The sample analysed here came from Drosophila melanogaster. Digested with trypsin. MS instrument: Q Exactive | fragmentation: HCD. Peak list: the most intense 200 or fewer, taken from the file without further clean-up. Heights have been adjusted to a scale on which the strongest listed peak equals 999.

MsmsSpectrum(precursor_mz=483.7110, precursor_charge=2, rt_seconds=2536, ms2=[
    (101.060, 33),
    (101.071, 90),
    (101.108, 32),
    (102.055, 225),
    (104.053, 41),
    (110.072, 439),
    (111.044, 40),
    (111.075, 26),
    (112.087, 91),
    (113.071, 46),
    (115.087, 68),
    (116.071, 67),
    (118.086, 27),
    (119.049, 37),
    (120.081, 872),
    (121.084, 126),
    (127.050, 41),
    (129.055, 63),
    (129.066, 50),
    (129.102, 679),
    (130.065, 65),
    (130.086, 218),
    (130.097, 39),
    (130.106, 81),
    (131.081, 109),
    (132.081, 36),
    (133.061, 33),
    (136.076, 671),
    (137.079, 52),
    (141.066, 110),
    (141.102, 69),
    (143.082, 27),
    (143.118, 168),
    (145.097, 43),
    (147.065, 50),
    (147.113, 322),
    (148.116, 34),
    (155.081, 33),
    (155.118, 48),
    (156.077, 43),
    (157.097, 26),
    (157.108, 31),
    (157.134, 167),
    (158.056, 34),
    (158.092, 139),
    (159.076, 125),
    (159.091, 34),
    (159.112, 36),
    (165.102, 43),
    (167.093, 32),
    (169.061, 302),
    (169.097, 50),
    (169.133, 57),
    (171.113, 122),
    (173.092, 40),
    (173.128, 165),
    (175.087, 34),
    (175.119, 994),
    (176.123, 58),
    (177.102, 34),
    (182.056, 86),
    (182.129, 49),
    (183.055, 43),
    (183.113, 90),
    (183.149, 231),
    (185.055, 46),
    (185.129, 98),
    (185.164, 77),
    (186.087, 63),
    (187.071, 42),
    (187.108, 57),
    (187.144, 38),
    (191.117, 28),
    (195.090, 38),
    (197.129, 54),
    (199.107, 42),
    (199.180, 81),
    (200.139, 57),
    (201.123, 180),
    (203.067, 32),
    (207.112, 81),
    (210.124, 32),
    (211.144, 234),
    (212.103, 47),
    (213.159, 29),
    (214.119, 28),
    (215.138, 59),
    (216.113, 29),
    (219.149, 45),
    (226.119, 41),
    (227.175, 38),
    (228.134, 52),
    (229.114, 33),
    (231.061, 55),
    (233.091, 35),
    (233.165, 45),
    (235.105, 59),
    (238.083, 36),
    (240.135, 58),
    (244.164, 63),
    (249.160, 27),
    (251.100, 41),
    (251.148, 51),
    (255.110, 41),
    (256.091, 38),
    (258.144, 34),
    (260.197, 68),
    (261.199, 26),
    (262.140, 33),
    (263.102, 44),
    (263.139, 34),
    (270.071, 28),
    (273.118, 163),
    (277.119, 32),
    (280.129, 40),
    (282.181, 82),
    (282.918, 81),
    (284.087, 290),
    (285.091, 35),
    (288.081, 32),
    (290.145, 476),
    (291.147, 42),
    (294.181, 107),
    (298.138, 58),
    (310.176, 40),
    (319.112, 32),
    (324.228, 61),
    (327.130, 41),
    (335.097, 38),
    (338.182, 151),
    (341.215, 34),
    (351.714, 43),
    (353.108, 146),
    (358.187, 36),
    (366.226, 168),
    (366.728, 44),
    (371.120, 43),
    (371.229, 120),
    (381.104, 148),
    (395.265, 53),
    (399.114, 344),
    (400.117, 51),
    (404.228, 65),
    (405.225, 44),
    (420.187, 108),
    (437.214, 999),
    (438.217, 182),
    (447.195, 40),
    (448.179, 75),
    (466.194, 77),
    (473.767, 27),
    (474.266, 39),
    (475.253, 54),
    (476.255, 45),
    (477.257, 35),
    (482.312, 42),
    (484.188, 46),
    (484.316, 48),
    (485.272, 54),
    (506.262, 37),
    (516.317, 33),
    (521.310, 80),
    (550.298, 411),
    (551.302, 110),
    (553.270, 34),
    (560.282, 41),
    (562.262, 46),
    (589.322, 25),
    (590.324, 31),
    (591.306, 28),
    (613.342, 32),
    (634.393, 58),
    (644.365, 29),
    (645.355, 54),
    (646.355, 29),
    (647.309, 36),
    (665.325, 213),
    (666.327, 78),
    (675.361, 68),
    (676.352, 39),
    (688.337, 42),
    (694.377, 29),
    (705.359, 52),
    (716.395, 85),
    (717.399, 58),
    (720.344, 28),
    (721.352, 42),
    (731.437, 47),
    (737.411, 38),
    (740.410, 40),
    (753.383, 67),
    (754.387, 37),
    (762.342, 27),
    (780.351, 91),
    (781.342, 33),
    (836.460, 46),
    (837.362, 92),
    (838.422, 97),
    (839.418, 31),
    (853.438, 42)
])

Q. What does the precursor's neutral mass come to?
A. The m/z less the proton mass (1.00728), all multiplied by 2, is 965.407 Da.

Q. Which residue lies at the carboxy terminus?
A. Arginine, i.e. R.

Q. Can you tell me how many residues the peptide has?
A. Residue count: 8.

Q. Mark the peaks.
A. 175.119 -> y1, 290.145 -> y2, 437.214 -> y3, 550.298 -> y4, 665.325 -> y5, 780.351 -> y6, 187.071 -> b2, 157.108 -> y1-H2O, 158.092 -> y1-NH3, 273.118 -> y2-NH3, 420.187 -> y3-NH3, 647.309 -> y5-H2O, 762.342 -> y6-H2O, 169.061 -> b2-H2O, 284.087 -> b3-H2O, 399.114 -> b4-H2O, 102.055 -> a1, 159.076 -> a2, 203.067 -> DD-CO internal, 231.061 -> DD internal, 235.105 -> FD-CO internal, 263.102 -> FD internal, 288.081 -> GDD internal, 112.087 -> R-NH3 immonium, 120.081 -> F immonium, 121.084 -> F immonium 13C, 176.123 -> y1 13C, 285.091 -> b3-H2O 13C, 291.147 -> y2 13C, 400.117 -> b4-H2O 13C, 438.217 -> y3 13C, 551.302 -> y4 13C, 666.327 -> y5 13C

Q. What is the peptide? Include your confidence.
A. EGDDLFDR
Confidence in the match: 0.99

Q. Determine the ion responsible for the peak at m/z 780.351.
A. The annotation at m/z 780.351 is y6, which stands for the last 6 residues (DDLFDR), charge 1+.

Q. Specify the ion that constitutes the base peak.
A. What appears at m/z 437.214 is y3, namely the last 3 residues (FDR), charge 1+.

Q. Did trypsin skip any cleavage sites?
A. Missed sites: 0.